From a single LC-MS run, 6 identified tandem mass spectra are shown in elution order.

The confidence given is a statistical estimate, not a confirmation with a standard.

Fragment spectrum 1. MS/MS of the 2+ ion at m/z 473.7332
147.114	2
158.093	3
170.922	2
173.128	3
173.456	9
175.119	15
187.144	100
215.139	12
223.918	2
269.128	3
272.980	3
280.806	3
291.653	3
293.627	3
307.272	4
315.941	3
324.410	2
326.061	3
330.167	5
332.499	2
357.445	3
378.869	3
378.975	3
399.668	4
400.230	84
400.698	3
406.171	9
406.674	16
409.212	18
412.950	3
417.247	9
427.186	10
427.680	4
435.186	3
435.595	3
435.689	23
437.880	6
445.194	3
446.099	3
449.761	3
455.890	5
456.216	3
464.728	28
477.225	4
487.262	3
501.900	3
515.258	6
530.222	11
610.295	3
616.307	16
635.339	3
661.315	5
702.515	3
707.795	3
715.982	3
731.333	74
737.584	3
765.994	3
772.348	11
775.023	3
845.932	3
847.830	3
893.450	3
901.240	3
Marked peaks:
- a2, 187.144
- y4, 400.230
- y7, 731.333
- precursor-NH3++, 464.728
- y6, 616.307
- y1, 175.119
- b2, 215.139
- y5, 515.258
- b3, 330.167
- int LDTD, 445.194
- y1-NH3, 158.093
Best match: TLDTDPGAR isolated at M+1 [90%]

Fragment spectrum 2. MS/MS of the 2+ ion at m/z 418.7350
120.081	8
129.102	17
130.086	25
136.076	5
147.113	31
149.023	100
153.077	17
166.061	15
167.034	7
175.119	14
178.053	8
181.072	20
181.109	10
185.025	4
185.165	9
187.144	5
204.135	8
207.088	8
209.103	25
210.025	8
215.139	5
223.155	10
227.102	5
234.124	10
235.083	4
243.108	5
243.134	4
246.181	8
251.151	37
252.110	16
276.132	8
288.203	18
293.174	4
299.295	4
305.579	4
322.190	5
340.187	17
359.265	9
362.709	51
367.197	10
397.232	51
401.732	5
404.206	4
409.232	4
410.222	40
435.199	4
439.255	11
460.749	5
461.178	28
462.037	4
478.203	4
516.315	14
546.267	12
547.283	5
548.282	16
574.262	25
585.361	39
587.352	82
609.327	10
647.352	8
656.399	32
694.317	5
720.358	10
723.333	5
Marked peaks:
- precursor-NH3++, 410.222
- y5, 585.361
- y6, 656.399
- y1, 147.113
- y1-NH3, 130.086
- b1, 181.072
- a1, 153.077
- int PEL, 340.187
- y1-H2O, 129.102
- b2, 252.110
- int PELV, 439.255
- y3, 359.265
- y2, 246.181
- b4, 478.203
Best match: [+43.0058]-HAPELVK [85%]

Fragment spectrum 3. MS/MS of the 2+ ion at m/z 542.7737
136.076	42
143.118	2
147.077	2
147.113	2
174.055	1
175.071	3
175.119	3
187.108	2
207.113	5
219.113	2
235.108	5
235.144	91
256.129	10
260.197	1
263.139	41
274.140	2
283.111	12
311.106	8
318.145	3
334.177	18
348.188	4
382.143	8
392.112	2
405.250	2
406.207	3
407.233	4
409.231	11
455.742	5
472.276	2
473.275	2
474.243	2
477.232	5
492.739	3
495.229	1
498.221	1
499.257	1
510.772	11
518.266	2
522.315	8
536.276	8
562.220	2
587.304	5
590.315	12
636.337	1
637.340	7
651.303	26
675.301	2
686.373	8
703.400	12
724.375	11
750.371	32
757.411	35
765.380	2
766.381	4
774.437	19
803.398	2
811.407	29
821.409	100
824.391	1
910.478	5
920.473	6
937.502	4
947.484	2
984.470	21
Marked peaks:
- y7, 821.409
- a2, 235.144
- Imm-Y, 136.076
- b2, 263.139
- y7-CH4SO, 757.411
- y6, 750.371
- y5, 651.303
- y8, 984.470
- b3, 334.177
- y4, 536.276
- y6-CH4SO, 686.373
- y8-CH4SO, 920.473
- int YA, 235.108
- y5-CH4SO, 587.304
- int YA-CO, 207.113
- y3, 407.233
- y8++, 492.739
- int DEM[+15.9949], 392.112
- y4-CH4SO, 472.276
- y1, 147.113
- y4-H2O, 518.266
- y7-H2O, 803.398
- y2, 260.197
Best match: VYAVDEM[+15.9949]IK isolated at M+1 [99%]

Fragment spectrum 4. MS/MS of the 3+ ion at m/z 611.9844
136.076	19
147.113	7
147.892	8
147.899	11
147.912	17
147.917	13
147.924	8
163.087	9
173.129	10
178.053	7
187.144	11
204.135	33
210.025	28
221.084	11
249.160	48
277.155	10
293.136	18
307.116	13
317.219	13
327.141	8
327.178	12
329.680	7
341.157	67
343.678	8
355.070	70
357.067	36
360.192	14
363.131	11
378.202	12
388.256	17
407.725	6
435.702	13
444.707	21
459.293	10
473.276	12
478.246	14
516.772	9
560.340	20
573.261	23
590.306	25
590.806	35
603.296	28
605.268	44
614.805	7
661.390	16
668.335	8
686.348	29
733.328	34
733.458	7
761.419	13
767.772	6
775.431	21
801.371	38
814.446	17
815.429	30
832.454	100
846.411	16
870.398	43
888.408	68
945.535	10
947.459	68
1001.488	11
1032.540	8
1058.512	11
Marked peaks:
- y9, 832.454
- b8, 888.408
- b8-H2O, 870.398
- b7, 801.371
- y2, 204.135
- y9-NH3, 815.429
- b6, 686.348
- b5, 573.261
- b8++, 444.707
- y8, 775.431
- y6, 560.340
- y9-H2O, 814.446
- y4, 388.256
- y7, 661.390
- b8-H2O++, 435.702
- y3, 317.219
- y10++, 473.276
- b9, 1001.488
- b10, 1058.512
- y5, 459.293
- y10, 945.535
- b6-H2O, 668.335
- b6++, 343.678
- y1, 147.113
- y9-H2O++, 407.725
Best match: ERTDALDSLGNTTAAIGK isolated at M+1 [99%]

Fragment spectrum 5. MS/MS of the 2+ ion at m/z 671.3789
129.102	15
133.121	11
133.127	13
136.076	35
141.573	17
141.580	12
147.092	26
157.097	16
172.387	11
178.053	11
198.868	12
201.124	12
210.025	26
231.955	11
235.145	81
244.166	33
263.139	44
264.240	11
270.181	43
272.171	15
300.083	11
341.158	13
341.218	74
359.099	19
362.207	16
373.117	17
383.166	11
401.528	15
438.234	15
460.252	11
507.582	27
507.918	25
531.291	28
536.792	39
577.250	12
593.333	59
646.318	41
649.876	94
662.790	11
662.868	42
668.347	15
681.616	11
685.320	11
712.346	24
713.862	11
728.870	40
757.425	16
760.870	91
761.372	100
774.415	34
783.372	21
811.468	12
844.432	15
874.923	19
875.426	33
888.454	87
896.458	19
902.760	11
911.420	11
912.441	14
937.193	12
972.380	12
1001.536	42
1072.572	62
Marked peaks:
- y8, 888.454
- b3, 341.218
- y10, 1072.572
- y11++, 593.333
- b2, 270.181
- y9, 1001.536
- precursor-NH3++, 662.868
- y6, 646.318
- y10++, 536.792
- y7, 774.415
- y5, 531.291
- b1, 157.097
- y2, 272.171
- a1, 129.102
- b7, 811.468
- y4, 460.252
Best match: [+43.0058]-LIALNKDASTPR [85%]

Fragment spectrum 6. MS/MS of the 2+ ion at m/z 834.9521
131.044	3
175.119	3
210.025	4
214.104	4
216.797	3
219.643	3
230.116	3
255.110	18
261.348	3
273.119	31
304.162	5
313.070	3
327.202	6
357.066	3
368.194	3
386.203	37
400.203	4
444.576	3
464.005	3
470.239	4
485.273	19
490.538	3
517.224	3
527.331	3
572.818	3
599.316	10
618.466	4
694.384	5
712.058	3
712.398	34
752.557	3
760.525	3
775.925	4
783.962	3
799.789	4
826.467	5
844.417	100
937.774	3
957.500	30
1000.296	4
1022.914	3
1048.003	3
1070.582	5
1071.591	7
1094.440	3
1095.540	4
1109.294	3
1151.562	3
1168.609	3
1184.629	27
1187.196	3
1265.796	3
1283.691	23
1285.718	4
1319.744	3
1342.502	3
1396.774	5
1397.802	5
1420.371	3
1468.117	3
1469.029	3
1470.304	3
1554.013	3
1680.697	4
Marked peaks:
- y7, 844.417
- b4, 386.203
- b7, 712.398
- b3, 273.119
- y8, 957.500
- y10, 1184.629
- y11, 1283.691
- b5, 485.273
- b3-H2O, 255.110
- b6, 599.316
- int IVN, 327.202
- y2, 304.162
- y12, 1396.774
- b7-H2O, 694.384
- y9, 1070.582
- y14-H2O++, 775.925
- int TQ, 230.116
- y1, 175.119
- b4-H2O, 368.194
Best match: [+43.0058]-GTAIVNLIPVTQDER [90%]

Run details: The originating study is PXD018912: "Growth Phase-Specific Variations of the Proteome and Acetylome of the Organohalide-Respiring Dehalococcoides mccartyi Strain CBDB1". Derived from Dehalococcoides mccartyi CBDB1. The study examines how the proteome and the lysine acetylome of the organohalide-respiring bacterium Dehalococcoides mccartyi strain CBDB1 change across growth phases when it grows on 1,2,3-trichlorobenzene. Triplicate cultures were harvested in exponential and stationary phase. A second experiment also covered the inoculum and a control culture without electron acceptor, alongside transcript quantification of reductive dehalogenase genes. Sample conditions: strain: CBDB1; material: cells; medium: carbonate-buffered synthetic medium with acetate, hydrogen and 1,2,3-trichlorobenzene. Digestion protease: trypsin.